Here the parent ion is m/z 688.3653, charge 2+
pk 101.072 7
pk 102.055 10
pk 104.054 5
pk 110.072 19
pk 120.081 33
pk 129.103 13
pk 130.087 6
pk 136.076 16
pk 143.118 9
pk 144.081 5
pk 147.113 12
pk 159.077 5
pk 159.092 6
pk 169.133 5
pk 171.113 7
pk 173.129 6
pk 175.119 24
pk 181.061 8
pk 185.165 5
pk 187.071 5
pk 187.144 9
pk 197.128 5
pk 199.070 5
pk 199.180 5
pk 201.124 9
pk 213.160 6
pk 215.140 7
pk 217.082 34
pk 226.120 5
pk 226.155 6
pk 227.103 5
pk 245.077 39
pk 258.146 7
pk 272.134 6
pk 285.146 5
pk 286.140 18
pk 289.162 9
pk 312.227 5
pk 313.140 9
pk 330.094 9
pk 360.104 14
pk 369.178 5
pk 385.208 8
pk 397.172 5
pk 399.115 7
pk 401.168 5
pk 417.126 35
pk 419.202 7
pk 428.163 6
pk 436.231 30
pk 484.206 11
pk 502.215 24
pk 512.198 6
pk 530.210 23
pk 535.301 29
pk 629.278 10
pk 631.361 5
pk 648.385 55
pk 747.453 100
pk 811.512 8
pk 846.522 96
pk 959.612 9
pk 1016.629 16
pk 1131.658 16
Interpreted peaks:
mz,ion
175.119,y_1+
289.162,y_2+
436.231,y_3+
535.301,y_4+
648.385,y_5+
747.453,y_6+
846.522,y_7+
959.612,y_8+
1016.629,y_9+
1131.658,y_10+
245.077,b_2+
360.104,b_3+
417.126,b_4+
530.210,b_5+
629.278,b_6+
272.134,y_2-NH3+
419.202,y_3-NH3+
631.361,y_5-NH3+
399.115,b_4-H2O+
512.198,b_5-H2O+
217.082,a_2+
502.215,a_5+
143.118,internal-GL-CO
171.113,internal-GL
185.165,internal-LV-CO
213.160,internal-LV
286.140,internal-DGL
312.227,internal-LVV
385.208,internal-DGLV
102.055,E immonium
120.081,F immonium
Proposed sequence: DEDGLVVLVFNR (confidence 0.99)
Mods: none
Monoisotopic mass: 1374.7143 Da
From protein: 54 kDa nucleoporin (NUP54, F1NZ34)
Position in protein: 236-247
Organism: Gallus gallus
Precursor neutral mass: 1374.716 Da
Residues the ladder does not order: D1-E2

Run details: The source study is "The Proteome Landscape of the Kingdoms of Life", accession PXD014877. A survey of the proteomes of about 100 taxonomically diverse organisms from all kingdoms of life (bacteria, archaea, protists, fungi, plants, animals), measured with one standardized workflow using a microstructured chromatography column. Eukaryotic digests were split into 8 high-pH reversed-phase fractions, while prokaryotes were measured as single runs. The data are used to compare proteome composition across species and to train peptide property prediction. Conditions of this sample: organism: Gallus gallus; fraction: high-pH fraction 7. Protein digestion was performed with trypsin. The fragmentation method was HCD, and the measurements were made on Q Exactive.